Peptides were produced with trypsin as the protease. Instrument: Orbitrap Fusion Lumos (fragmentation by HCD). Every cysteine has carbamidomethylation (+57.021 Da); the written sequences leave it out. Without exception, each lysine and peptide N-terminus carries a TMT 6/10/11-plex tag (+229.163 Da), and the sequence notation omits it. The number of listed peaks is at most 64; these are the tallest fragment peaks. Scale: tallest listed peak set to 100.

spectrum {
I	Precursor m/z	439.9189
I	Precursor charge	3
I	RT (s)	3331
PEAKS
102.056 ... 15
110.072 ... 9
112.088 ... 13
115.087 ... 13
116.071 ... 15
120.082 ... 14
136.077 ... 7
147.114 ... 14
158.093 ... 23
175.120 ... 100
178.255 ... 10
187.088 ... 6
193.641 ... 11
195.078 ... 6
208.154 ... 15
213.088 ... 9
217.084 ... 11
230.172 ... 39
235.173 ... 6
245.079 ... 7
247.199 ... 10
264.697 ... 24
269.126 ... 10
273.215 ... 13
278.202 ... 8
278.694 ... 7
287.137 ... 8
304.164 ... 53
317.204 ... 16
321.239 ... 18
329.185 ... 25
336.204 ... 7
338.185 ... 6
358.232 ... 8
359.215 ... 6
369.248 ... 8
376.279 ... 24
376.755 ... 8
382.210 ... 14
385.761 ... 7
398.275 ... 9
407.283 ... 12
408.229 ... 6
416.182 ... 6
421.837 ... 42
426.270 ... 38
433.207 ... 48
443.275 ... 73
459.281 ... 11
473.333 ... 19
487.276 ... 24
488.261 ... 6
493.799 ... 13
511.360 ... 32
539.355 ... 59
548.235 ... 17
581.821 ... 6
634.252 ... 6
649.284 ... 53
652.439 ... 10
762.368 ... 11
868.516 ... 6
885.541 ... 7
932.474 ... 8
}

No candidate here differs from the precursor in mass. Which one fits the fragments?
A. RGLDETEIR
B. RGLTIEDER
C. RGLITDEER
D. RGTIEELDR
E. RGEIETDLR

Best fit: C
Matching b and y ions: 6 for A, 8 for B, 12 for C, 3 for D and 3 for E.

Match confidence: 99%
Annotation: 175.12 y1; 304.16 y2; 433.21 y3; 548.24 y4; 649.28 y5; 762.37 y6; 932.47 y8; 193.64 b1++; 278.69 b3++; 385.76 b5++; 885.54 b6; 443.28 b6++; 158.09 y1-NH3; 287.14 y2-NH3; 416.18 y3-NH3; 426.27 b2-NH3; 539.36 b3-NH3; 652.44 b4-NH3; 376.76 b5-H2O++; 868.52 b6-NH3; 217.08 int(TD); 245.08 int(DE); 102.06 immonium E; 112.09 immonium R-NH3; 230.17 cleaved tag